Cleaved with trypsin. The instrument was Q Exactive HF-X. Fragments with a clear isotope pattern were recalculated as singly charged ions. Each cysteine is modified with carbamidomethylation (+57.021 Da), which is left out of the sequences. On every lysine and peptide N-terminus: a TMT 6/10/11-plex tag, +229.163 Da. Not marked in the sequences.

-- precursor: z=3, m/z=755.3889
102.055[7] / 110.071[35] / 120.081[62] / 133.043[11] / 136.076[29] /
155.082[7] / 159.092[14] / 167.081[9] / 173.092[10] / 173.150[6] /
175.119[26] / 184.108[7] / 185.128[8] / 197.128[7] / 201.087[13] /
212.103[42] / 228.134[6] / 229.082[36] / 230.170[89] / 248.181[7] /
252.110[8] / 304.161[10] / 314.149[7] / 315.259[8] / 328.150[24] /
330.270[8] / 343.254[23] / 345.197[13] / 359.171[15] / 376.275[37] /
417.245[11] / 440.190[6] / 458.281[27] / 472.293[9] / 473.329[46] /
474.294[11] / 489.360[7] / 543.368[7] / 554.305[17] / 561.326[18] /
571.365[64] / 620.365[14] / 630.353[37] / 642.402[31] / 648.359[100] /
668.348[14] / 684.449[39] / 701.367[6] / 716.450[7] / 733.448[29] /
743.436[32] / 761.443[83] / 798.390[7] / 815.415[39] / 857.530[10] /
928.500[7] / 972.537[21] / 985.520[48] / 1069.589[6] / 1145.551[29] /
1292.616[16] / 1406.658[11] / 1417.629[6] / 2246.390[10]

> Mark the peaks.
175.12 (y1+), 304.16 (y2+), 417.25 (y3+), 554.31 (y4+), 668.35 (y5+), 815.42 (y6+), 928.50 (y7+), 985.52 (y8+), 1145.55 (y9+), 1292.62 (y10+), 1406.66 (y11+), 343.25 (b1+), 474.29 (b2+), 561.33 (b3+), 648.36 (b4+), 761.44 (b5+), 972.54 (b7+), 798.39 (y6-NH3+), 630.35 (b4-H2O+), 743.44 (b5-H2O+), 315.26 (a1+), 620.37 (a4+), 733.45 (a5+), 184.11 (internal PN-CO), 212.10 (internal PN), 252.11 (internal NH), 359.17 (internal PNF), 102.06 (E immonium), 110.07 (H immonium), 120.08 (F immonium), 133.04 (C(cam) immonium), 230.17 (whole tag)

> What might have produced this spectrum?
LMSSLPNFCGIFNHLER
Reliability: almost certain

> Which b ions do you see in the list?
b1, b2, b3, b4, b5 and b7.

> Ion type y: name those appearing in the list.
y1, y2, y3, y4, y5, y6, y7, y8, y9, y10 and y11.

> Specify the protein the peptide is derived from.
KH domain-containing RNA-binding protein QKI (QKI, Q96PU8), residues 27 to 43.

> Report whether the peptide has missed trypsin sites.
Missed cleavages: none.